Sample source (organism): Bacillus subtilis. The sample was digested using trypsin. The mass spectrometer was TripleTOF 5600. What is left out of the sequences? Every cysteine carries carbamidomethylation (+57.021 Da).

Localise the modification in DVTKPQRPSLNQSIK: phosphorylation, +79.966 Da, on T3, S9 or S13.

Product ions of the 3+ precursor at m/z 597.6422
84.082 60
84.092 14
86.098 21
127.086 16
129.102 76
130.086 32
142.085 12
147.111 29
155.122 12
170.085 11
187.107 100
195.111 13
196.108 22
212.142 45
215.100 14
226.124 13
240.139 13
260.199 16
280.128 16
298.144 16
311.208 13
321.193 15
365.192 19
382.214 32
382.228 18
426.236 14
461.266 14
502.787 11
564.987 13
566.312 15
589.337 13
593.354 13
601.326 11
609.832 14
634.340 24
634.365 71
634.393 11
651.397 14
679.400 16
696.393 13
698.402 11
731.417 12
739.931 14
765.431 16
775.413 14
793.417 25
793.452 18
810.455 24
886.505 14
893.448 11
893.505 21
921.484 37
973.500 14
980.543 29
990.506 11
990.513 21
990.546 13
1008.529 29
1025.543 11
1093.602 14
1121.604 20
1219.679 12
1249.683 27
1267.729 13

The position is T3, as in DVT(ph)KPQRPSLNQSIK. For y11++ at 634.365, y8+ at 886.505 and y11+ at 1267.729, T3 gives a match and placement on S9 gives none. Modification at T3 explains y5+ at 589.337, y11++ at 634.365 and y8+ at 886.505; modification at S13 does not.

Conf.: confident, 99%
What each peak is:
m/z 84.082: Imm-K-NH3
m/z 86.098: Imm-L/I
m/z 129.102: y1-H2O+
m/z 130.086: y1-NH3+
m/z 147.111: y1+
m/z 187.107: a2+
m/z 215.100: b2+
m/z 260.199: y2+
m/z 298.144: b3-H3PO4+
m/z 426.236: b4-H3PO4+
m/z 564.987: prec-H3PO4+++
m/z 566.312: int(PQRPS)
m/z 589.337: y5+
m/z 609.832: b11-H3PO4++
m/z 634.365: y11++
m/z 698.402: y12++
m/z 739.931: y13-H3PO4++
m/z 886.505: y8+
m/z 1249.683: y11-H2O+
m/z 1267.729: y11+